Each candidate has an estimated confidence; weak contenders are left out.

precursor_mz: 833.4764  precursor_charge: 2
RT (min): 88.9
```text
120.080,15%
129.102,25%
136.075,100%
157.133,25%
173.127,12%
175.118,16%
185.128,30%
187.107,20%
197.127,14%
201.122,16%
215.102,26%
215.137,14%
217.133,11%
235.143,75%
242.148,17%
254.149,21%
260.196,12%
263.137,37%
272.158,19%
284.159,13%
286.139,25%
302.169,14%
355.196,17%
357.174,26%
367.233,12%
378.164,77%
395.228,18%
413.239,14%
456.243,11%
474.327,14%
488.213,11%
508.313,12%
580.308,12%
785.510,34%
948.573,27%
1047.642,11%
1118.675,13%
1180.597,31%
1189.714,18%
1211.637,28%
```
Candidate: YVDVAAVYPTITILK
Reliability: 0.99
Error: -0.4 ppm | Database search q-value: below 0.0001 | Source protein: Mercuric reductase (merA, A0A0K2GIB4) | Species: Nitrospira moscoviensis | Order not shown by the fragments: Y1-V2, P9-I11, T12-I13, L14-K15
Assigned peaks:
* 129.102 = y1-H2O+
* 136.075 = Imm-Y
* 187.107 = int. VD-CO
* 197.127 = int. TI-H2O
* 215.102 = int. VD
* 215.137 = int. TI
* 235.143 = a2+
* 242.148 = int. VAA
* 260.196 = y2+
* 263.137 = b2+
* 286.139 = int. DVA
* 357.174 = int. DVAA
* 378.164 = b3+
* 413.239 = int. PTIT
* 474.327 = y4+
* 785.510 = y7+
* 948.573 = y8+
* 1047.642 = y9+
* 1118.675 = y10+
* 1189.714 = y11+

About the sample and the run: Sampled organism(s): Nitrospira moscoviensis. Conditions of this sample: run type: fraction series; strain: M-1; genome: NZ_CP011801.1; material: cells; medium: NOB mineral salts medium with nitrite; setting: membrane bioreactor, steady state; extract: soluble protein fraction, high pH reversed-phase fractionated; fraction: high pH fraction 6. The enzyme used for digestion was trypsin. Data acquired on Q Exactive.